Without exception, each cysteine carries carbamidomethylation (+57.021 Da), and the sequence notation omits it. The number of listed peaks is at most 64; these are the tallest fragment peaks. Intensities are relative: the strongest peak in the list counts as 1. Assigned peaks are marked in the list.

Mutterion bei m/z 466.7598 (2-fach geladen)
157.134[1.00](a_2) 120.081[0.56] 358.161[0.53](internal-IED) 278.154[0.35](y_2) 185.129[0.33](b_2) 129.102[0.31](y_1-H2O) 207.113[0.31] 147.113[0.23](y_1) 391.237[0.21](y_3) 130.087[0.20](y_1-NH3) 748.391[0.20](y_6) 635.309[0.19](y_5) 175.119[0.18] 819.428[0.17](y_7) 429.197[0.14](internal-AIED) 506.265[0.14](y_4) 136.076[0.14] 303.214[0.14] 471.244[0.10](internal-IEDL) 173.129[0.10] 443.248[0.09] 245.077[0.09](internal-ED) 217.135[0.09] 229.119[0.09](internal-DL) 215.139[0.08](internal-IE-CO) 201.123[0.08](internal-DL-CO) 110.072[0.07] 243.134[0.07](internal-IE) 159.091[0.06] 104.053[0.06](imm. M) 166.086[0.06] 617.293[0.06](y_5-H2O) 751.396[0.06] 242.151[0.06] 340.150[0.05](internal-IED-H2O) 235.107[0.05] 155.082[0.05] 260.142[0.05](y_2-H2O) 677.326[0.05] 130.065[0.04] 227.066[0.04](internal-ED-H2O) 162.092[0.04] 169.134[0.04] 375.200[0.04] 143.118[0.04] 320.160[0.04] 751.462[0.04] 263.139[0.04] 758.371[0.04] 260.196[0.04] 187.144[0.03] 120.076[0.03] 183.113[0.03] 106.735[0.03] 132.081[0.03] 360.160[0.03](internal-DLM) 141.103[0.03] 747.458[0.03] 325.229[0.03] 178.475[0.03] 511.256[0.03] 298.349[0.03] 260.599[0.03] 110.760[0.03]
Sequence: LAIEDLMK (prob. 0.99)
Chemical formula: C41H73N9O13S
Calculated mass: 931.5049 Da
Matched intensity: 63%
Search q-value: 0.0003

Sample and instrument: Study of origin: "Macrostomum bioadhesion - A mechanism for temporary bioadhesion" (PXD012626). The sample was prepared from Macrostomum lignano. Sample details: strain: DV1. Cleaved with trypsin. Instrument used: Q Exactive. Fragmentation used: HCD.